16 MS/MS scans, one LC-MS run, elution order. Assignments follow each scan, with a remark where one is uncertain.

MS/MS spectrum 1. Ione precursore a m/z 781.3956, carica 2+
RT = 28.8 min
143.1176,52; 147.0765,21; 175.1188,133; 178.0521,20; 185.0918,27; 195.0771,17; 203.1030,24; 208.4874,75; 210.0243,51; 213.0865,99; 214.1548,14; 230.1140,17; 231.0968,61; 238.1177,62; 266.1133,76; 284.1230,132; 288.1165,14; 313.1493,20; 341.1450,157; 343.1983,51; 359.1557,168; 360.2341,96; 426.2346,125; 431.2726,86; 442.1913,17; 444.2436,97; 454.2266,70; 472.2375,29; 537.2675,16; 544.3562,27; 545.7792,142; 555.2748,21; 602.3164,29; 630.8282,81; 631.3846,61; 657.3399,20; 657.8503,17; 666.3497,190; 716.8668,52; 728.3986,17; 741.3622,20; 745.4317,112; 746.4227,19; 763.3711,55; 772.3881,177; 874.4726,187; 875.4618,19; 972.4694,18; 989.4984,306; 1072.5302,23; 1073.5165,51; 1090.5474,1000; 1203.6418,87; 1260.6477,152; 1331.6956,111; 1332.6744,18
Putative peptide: ETAGITDENSLAGKR, probability 99%
Precursor error: +1.5 ppm
Share of listed intensity explained: 85%
Backbone bonds with an ion: 13 of 14
From protein: ABC transporter substrate-binding protein (RAM_46490, A0A9R0P7F7)
Measured neutral mass: 1560.777 Da
Order not fixed by the main ion series: G13-K14
Fragment annotation:
mz,ion
175.12,y1
360.23,y3
431.27,y4
544.36,y5
631.38,y6
745.43,y7
874.47,y8
989.50,y9
1090.55,y10
545.78,y10++
1203.64,y11
602.32,y11++
1260.65,y12
630.83,y12++
1331.70,y13
666.35,y13++
716.87,y14++
231.10,b2
359.16,b4
472.24,b5
728.40,y7-NH3
972.47,y9-NH3
1072.53,y10-H2O
1073.52,y10-NH3
537.27,y10-NH3++
657.34,y13-H2O++
213.09,b2-H2O
284.12,b3-H2O
341.15,b4-H2O
454.23,b5-H2O
555.27,b6-H2O
203.10,a2
444.24,a5
772.39,precursor-H2O++
230.11,TAG internal
343.20,TAGI internal

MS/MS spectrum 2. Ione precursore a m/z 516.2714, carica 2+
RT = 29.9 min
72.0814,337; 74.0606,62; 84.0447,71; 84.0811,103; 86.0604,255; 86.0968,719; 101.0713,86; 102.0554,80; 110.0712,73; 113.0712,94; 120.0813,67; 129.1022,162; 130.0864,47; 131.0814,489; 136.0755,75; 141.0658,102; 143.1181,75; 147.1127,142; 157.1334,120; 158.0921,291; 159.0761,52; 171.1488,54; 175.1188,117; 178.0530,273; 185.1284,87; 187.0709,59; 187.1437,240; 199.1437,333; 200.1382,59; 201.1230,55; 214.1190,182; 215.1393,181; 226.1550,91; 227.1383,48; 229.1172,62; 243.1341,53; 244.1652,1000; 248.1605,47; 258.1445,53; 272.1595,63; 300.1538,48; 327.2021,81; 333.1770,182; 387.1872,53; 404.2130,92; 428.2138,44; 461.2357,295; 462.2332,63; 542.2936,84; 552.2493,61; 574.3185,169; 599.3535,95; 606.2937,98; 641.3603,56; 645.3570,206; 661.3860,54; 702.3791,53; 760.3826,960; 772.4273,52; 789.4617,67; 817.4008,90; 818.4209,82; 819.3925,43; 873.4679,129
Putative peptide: ITDALVDER, probability 60%
Measured neutral mass: 1030.528 Da
Fragment annotation:
mz,ion
175.12,y1
702.38,y6
817.40,y7
215.14,b2
158.09,y1-NH3
187.14,a2
300.15,DAL internal
72.08,immonium V
74.06,immonium T
84.04,immonium E-H2O
86.10,immonium L/I
102.06,immonium E

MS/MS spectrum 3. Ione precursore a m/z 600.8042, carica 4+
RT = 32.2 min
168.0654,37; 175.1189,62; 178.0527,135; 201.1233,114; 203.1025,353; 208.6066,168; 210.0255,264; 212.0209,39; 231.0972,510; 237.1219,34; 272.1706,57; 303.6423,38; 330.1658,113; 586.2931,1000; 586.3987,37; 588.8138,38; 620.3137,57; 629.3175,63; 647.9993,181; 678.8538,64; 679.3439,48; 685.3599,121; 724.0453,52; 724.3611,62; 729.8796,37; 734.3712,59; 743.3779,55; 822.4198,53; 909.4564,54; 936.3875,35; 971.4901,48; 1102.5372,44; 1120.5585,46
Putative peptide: TEVEPAGRPDTAPGISHVPGGAER, probability 90%
Precursor error: +2.0 ppm
Share of listed intensity explained: 65%
Backbone bonds with an ion: 9 of 23
From protein: DUF885 domain-containing protein (RAM_15115, A0A9R0NVR3)
Measured neutral mass: 2399.188 Da
Order not fixed by the main ion series: T1-E2, P5-A12, P13-I15, P19-E23
Fragment annotation:
mz,ion
175.12,y1
586.29,y6
685.36,y7
822.42,y8
909.46,y9
588.81,y12++
971.49,y20++
648.00,y20+++
231.10,b2
330.17,b3
203.10,a2
201.12,IS internal

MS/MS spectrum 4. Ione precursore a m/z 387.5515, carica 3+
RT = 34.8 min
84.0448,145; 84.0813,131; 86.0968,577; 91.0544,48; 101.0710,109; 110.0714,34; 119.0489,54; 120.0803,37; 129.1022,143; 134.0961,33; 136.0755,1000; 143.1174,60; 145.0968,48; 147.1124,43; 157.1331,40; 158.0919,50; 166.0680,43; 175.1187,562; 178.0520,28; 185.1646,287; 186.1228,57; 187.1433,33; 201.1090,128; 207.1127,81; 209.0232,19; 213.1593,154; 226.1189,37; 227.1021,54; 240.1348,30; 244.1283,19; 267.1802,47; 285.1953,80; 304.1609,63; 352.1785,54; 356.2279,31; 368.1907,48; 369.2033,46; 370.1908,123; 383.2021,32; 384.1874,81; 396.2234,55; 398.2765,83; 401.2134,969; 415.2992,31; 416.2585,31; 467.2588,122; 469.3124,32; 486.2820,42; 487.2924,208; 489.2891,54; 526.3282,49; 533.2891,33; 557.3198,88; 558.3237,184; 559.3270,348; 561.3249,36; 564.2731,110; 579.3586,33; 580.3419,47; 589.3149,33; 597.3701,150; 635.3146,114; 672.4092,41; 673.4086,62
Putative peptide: GKVIQAYPER, probability 99%
Precursor error: -2.0 ppm
Share of listed intensity explained: 68%
Backbone bonds with an ion: 8 of 9
From protein: Large ribosomal subunit protein uL24 (rplX, A0A9R0U661)
Measured neutral mass: 1159.633 Da
Order not fixed by the main ion series: G1-K2
Fragment annotation:
mz,ion
175.12,y1
304.16,y2
401.21,y3
201.11,y3++
564.27,y4
635.31,y5
186.12,b2
285.20,b3
398.28,b4
526.33,b5
597.37,b6
158.09,y1-NH3
383.20,y3-H2O
384.19,y3-NH3
267.18,b3-H2O
134.10,b3-H2O++
579.36,b6-H2O
580.34,b6-NH3
185.16,VI-CO internal
213.16,VI internal
227.10,PE internal
469.31,KVIQ internal
84.04,immonium E-H2O
84.08,immonium K-NH3
86.10,immonium L/I
101.07,immonium Q
136.08,immonium Y

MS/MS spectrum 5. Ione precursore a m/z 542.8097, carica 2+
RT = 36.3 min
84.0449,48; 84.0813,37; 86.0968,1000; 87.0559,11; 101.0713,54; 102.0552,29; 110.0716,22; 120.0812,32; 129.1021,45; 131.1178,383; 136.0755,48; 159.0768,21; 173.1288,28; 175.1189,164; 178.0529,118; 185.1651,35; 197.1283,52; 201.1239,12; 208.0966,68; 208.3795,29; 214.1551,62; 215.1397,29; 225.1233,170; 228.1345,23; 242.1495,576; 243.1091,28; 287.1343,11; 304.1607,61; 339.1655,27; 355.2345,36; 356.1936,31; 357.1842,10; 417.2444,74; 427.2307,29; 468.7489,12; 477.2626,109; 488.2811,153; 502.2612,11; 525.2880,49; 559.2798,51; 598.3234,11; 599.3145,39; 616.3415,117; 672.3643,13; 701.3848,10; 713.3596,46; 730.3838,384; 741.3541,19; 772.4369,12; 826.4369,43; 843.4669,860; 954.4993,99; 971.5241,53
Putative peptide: LQLNQALER, probability 99%
Precursor error: +1.1 ppm
Share of listed intensity explained: 79%
Backbone bonds with an ion: 8 of 8
From protein: Adenylosuccinate synthetase (purA, A0A9R0P7S3)
Measured neutral mass: 1083.605 Da
Order not fixed by the main ion series: none
Fragment annotation:
mz,ion
175.12,y1
304.16,y2
417.24,y3
488.28,y4
616.34,y5
730.38,y6
843.47,y7
971.52,y8
242.15,b2
355.23,b3
287.13,y2-NH3
599.31,y5-NH3
713.36,y6-NH3
357.18,y6-NH3++
826.44,y7-NH3
954.50,y8-NH3
477.26,y8-H2O++
225.12,b2-NH3
214.16,a2
228.13,LN internal
243.11,NQ internal
356.19,QLN internal
427.23,LNQA internal
84.04,immonium E-H2O
86.10,immonium L/I
87.06,immonium N
101.07,immonium Q
102.06,immonium E

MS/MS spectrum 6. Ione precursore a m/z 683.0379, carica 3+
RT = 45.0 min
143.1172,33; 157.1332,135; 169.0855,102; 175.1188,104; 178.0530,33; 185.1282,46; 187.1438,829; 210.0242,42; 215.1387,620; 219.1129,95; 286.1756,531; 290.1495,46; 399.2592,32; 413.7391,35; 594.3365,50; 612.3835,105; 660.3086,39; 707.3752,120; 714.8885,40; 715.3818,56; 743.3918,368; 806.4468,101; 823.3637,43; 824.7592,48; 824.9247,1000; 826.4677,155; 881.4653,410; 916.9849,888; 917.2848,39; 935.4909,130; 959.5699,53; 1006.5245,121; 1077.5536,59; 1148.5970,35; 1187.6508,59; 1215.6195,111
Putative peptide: TLAIYGGRPYEPQIEALR, probability 90%
Precursor error: +1.0 ppm
Share of listed intensity explained: 75%
Backbone bonds with an ion: 7 of 17
From protein: RNA helicase (RAM_05630, A0A9R0NS15)
Measured neutral mass: 2046.092 Da
Order not fixed by the main ion series: T1-L2, G7-E11, P12-L17
Fragment annotation:
mz,ion
175.12,y1
413.74,y7++
714.89,y12++
743.39,y13++
824.92,y14++
881.47,y15++
916.98,y16++
215.14,b2
286.18,b3
399.26,b4
187.14,a2
157.13,LA-CO internal
185.13,LA internal
Further peaks fit a co-eluting peptide: FAAAAEVFAQSVR, 2+, precursor 683.86. Ions: b2 219.11, b3 290.15, y7 806.45, y8 935.49, y9 1006.52, y11 1148.60

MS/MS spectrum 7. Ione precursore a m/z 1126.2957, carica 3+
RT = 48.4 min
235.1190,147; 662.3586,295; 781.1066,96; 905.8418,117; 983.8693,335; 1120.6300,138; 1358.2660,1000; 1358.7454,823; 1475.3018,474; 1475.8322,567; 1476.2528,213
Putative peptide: VGGTIPHPITGEEAAGVVLLRPASAGTGVIAGGPVR, probability 60%
Measured neutral mass: 3375.865 Da
Fragment annotation:
mz,ion
1358.27,y29++
662.36,b7
1475.30,b32++
1120.63,precursor-NH3+++
235.12,PH internal

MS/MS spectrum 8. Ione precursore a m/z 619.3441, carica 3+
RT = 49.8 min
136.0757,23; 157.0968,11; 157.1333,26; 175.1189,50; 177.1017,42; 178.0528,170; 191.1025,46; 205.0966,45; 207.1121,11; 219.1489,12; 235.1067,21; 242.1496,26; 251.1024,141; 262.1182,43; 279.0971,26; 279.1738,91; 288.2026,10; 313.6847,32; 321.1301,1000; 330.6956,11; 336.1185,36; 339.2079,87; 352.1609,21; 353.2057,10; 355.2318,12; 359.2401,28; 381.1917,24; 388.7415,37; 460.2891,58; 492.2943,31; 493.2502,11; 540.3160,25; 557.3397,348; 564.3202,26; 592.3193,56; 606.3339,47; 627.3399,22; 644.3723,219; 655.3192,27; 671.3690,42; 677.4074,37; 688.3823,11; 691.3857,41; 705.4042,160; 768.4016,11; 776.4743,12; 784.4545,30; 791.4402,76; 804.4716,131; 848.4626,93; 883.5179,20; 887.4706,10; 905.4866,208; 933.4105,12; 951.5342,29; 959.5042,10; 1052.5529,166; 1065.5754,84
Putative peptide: IGALHNVVFGGFSPTALR, probability 99%
Precursor error: +0.0 ppm
Share of listed intensity explained: 53%
Backbone bonds with an ion: 15 of 17
From protein: Acetyl-coenzyme A synthetase (acsA, A0A9R0P7A7)
Measured neutral mass: 1855.010 Da
Order not fixed by the main ion series: I1-A3
Fragment annotation:
mz,ion
175.12,y1
288.20,y2
359.24,y3
460.29,y4
557.34,y5
279.17,y5++
644.37,y6
791.44,y7
848.46,y8
905.49,y9
1052.55,y10
242.15,b3
355.23,b4
492.29,b5
606.33,b6
705.40,b7
353.21,b7++
804.47,b8
951.53,b9
1065.58,b11
540.32,y5-NH3
627.34,y6-NH3
313.68,y6-H2O++
887.47,y9-H2O
688.38,b7-NH3
677.41,a7
776.47,a8
177.10,FG-CO internal
205.10,FG internal
207.11,FS-CO internal
235.11,FS internal
262.12,FGG internal

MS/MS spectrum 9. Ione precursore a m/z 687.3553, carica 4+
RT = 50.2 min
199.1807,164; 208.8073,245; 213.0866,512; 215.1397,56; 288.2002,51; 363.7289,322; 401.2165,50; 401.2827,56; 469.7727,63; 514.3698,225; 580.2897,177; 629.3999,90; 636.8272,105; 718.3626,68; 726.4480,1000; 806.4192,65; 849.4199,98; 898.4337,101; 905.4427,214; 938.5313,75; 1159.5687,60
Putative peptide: ILDVDHISEHLYTSGQPDPDLIIR, probability 90%
Precursor error: -1.9 ppm
Share of listed intensity explained: 78%
Backbone bonds with an ion: 9 of 23
From protein: Isoprenyl transferase (RAM_41485, A0A9R0UD71)
Measured neutral mass: 2745.392 Da
Order not fixed by the main ion series: I1-H10, T13-Q16, P17-D18, I23-R24
Fragment annotation:
mz,ion
288.20,y2
401.28,y3
514.37,y4
629.40,y5
726.45,y6
363.73,y6++
938.53,y8
469.77,y8++
1159.57,b10
580.29,b10++
636.83,b11++
718.36,b12++
199.18,a2
213.09,PD internal

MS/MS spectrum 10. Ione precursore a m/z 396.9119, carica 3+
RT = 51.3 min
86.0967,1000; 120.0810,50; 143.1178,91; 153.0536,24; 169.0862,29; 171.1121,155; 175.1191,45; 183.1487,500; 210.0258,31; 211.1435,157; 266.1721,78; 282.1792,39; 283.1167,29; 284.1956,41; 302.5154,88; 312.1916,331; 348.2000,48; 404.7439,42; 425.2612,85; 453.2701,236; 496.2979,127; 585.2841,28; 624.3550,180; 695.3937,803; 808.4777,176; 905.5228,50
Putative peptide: LGLPIAQAHLR, probability 99%
Precursor error: -0.0 ppm
Share of listed intensity explained: 87%
Backbone bonds with an ion: 8 of 10
From protein: 2-oxoglutarate ferredoxin oxidoreductase subunit alpha (RAM_02775, A0A9R0NR10)
Measured neutral mass: 1187.714 Da
Order not fixed by the main ion series: L1-G2, H9-L10
Fragment annotation:
mz,ion
175.12,y1
425.26,y3
496.30,y4
624.36,y5
695.39,y6
348.20,y6++
808.48,y7
404.74,y7++
905.52,y8
453.27,y8++
302.52,y8+++
171.11,b2
284.20,b3
143.12,a2
183.15,LP-CO internal
211.14,LP internal
282.18,PIA internal
86.10,immonium L/I

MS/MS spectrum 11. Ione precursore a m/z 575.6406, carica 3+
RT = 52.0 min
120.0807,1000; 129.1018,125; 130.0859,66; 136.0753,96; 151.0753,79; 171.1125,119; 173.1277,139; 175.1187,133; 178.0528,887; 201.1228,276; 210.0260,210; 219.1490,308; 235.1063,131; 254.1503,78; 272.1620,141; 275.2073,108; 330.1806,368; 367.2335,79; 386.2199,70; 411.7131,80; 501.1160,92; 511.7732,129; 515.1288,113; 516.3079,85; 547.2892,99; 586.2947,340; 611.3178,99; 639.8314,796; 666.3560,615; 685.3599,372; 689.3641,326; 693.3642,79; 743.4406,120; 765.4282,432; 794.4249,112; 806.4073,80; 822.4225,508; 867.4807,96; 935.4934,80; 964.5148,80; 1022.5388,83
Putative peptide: LSFVGGAASLHVAEGGPR, probability 99%
Precursor error: -0.3 ppm
Share of listed intensity explained: 59%
Backbone bonds with an ion: 13 of 17
From protein: NAD-dependent epimerase/dehydratase (RAM_42305, A0A9R0P5X8)
Measured neutral mass: 1723.900 Da
Order not fixed by the main ion series: G6-A7, A13-E14, G15-P17
Fragment annotation:
mz,ion
175.12,y1
386.22,y4
586.29,y6
685.36,y7
822.42,y8
411.71,y8++
935.49,y9
1022.54,y10
511.77,y10++
547.29,y11++
611.32,y13++
639.83,y14++
689.36,y15++
806.41,y17++
201.12,b2
330.18,b3-H2O
173.13,a2
171.11,VA internal
235.11,SF internal
254.15,ASL-H2O internal
272.16,ASL internal
120.08,immonium F

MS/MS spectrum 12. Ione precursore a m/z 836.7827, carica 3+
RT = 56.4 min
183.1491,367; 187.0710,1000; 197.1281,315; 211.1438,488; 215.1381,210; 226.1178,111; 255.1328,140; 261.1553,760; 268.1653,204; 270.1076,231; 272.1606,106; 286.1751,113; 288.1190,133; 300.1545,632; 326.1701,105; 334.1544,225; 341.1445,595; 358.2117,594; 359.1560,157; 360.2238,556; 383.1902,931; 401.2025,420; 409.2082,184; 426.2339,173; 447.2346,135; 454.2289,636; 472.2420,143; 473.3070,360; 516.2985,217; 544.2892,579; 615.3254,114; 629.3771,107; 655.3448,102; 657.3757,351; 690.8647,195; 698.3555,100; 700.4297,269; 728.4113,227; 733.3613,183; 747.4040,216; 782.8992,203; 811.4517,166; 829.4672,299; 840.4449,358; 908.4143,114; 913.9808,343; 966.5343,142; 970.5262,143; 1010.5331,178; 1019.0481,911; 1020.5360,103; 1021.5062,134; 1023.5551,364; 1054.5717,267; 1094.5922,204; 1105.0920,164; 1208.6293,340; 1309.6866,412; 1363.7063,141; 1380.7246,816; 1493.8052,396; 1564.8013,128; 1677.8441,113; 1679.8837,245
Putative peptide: DALTAPLFWIATNAGHEGAVIVNK, probability 99%
Precursor error: +3.6 ppm
Share of listed intensity explained: 77%
Backbone bonds with an ion: 17 of 23
From protein: Chaperonin GroEL (groEL, A0A9R0U687)
Measured neutral mass: 2507.326 Da
Order not fixed by the main ion series: D1-A2, F8-W9, H16-E17, G18-V20, N23-K24
Fragment annotation:
mz,ion
261.16,y2
360.22,y3
473.31,y4
700.43,y7
966.53,y9
1023.56,y10
1094.59,y11
1208.63,y12
1309.69,y13
655.34,y13++
1380.72,y14
690.86,y14++
1493.81,y15
747.40,y15++
913.98,y17++
970.53,y18++
1019.05,y19++
1054.57,y20++
1105.09,y21++
187.07,b2
300.15,b3
401.20,b4
472.24,b5
1363.71,y14-NH3
1010.53,y19-NH3++
383.19,b4-H2O
454.23,b5-H2O
272.16,a3
183.15,PL-CO internal
197.13,LT-H2O internal
211.14,PL internal
215.14,LT internal
268.17,ALT-H2O internal
286.18,ALT internal
334.15,FW internal
358.21,PLF internal
544.29,PLFW internal
657.38,PLFWI internal
728.41,PLFWIA internal

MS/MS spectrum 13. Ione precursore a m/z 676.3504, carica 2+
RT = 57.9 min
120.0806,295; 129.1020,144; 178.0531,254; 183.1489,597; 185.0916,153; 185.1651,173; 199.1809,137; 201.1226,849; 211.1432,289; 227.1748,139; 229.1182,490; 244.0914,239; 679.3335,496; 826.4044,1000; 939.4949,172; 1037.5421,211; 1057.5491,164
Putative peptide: DLSPLFADAGAFK, probability 90%
Precursor error: +3.2 ppm
Share of listed intensity explained: 81%
Backbone bonds with an ion: 4 of 12
From protein: Adenine phosphoribosyltransferase (apt, A0A9R0P045)
Measured neutral mass: 1350.686 Da
Order not fixed by the main ion series: D1-L2, S3-P4, A7-K13
Fragment annotation:
mz,ion
679.33,y7
826.40,y8
939.49,y9
229.12,b2
129.10,y1-H2O
201.12,a2
183.15,PL-CO internal
185.09,SP internal
211.14,PL internal
244.09,DAG internal
120.08,immonium F

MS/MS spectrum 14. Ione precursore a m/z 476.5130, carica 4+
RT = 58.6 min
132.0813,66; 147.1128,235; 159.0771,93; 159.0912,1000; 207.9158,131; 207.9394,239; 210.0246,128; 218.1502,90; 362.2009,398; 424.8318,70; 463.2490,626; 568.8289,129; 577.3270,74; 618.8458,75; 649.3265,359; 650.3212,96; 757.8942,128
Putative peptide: LKDDLRPLTTTWTGSAK, probability 90%
Precursor error: +1.0 ppm
Share of listed intensity explained: 75%
Backbone bonds with an ion: 6 of 16
From protein: ESAT-6-like protein (RAM_03690, A0A9R0NRC7)
Measured neutral mass: 1902.023 Da
Order not fixed by the main ion series: L1-T10, G14-S15
Fragment annotation:
mz,ion
147.11,y1
218.15,y2
362.20,y4
463.25,y5
649.33,y6
577.33,b10++
618.85,b11-H2O++
159.08,TG internal
159.09,immonium W

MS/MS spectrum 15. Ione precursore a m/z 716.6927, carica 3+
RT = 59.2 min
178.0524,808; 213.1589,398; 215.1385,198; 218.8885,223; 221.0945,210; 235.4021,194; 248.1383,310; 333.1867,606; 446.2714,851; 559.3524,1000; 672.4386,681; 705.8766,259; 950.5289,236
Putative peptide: YGGTEVKYNGEDYLILSAR, probability 90%
Precursor error: +1.3 ppm
Share of listed intensity explained: 60%
Backbone bonds with an ion: 6 of 18
From protein: Co-chaperonin GroES (groES, A0A9R0U660)
Measured neutral mass: 2147.056 Da
Order not fixed by the main ion series: Y1-G2, G3-E11, D12-Y13, S17-R19
Fragment annotation:
mz,ion
333.19,y3
446.27,y4
559.35,y5
672.44,y6
950.53,y8
221.09,b2

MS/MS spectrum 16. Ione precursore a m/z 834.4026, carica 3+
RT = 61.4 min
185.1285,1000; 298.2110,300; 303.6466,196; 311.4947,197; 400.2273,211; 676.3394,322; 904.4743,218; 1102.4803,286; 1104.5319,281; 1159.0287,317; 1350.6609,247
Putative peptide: ALLEENENTHFVAEDIFEPQR, probability 90%
Precursor error: -0.4 ppm
Share of listed intensity explained: 83%
Backbone bonds with an ion: 6 of 20
From protein: S-adenosyl methyltransferase (RAM_46360, A0A9R0P7N4)
Measured neutral mass: 2500.186 Da
Order not fixed by the main ion series: A1-L2, E4-H10, F11-V12, A13-I16, F17-E18, P19-R21
Fragment annotation:
mz,ion
400.23,y3
676.34,y5
1104.53,y9
1350.66,y11
1102.48,y18++
1159.03,y19++
185.13,b2
298.21,b3

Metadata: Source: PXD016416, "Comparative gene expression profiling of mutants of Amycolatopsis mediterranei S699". The biological material was derived from Amycolatopsis mediterranei S699. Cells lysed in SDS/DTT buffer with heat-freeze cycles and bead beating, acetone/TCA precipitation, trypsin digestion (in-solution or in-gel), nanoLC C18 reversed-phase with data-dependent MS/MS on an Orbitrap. Sample conditions: material: cells. The protease here was trypsin. The mass spectrometer used for acquisition was Q Exactive.